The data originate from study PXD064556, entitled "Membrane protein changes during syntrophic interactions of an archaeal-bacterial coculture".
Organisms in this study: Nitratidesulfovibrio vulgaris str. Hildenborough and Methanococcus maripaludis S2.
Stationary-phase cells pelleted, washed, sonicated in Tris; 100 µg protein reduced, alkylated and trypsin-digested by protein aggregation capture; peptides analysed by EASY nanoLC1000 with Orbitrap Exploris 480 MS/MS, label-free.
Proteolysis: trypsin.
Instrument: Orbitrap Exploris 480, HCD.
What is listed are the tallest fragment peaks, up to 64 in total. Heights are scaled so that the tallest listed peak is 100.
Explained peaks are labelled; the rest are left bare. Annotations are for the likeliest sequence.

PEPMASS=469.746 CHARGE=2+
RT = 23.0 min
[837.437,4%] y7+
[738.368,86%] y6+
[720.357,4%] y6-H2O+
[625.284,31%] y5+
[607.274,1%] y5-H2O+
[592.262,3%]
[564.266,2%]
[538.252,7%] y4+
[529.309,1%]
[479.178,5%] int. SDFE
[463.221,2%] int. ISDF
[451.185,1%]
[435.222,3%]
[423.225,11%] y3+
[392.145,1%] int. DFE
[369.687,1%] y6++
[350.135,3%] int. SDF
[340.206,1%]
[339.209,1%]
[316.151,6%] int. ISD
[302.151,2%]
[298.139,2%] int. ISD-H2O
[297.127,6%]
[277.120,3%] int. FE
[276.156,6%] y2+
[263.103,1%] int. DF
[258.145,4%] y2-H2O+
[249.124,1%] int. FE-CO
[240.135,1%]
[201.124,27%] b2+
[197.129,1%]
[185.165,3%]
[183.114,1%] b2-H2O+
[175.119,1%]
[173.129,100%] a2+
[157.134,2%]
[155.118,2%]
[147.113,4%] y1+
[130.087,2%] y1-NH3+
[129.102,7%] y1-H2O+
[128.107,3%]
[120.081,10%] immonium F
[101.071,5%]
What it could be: {"TVISDFEK": "confident"}
Modifications: none
Formula: C42H67N9O15
Monoisotopic mass: 937.4757 Da
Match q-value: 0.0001
Measured neutral mass: 937.477 Da